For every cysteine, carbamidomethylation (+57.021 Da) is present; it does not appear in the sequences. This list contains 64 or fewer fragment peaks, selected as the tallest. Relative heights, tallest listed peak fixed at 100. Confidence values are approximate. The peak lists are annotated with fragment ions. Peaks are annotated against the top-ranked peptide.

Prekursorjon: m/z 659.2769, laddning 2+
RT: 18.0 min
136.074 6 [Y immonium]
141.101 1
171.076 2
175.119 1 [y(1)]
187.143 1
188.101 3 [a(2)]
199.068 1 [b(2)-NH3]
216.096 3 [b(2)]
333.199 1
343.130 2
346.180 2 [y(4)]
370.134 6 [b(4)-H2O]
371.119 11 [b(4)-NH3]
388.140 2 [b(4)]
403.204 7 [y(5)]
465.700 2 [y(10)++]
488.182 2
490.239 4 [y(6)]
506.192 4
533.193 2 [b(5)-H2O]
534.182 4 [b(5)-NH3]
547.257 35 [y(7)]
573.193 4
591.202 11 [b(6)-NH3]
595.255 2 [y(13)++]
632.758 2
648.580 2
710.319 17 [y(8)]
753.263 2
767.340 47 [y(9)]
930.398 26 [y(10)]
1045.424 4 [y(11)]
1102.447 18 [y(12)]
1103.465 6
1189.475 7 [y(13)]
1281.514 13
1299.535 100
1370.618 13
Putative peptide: QSGDYGYGSGGGGR
Estimated confidence: confident
Close rivals: none
Elemental formula: C53H76N18O22
Precursor mass error: +0.8 ppm
Matched intensity: 59%
Bond coverage: 11 of 13
Measured neutral mass: 1316.539 Da

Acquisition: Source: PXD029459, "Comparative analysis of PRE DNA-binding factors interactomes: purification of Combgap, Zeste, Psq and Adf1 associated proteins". organism=Drosophila melanogaster. Affinity purification coupled to mass spectrometry was used to identify proteins associated with four Polycomb Response Element DNA-binding factors (Combgap, Psq, Zeste and Adf1) in Drosophila. Nuclear extracts from S2 cells were immunoprecipitated with polyclonal antibodies against each factor or with non-immune rabbit IgG as a control, each in triplicate. Sample conditions: strain: S2 cells; material: nuclear extract; extract: immunoprecipitation eluate. Proteins were cut into peptides with trypsin. MS instrument: Orbitrap Fusion Lumos.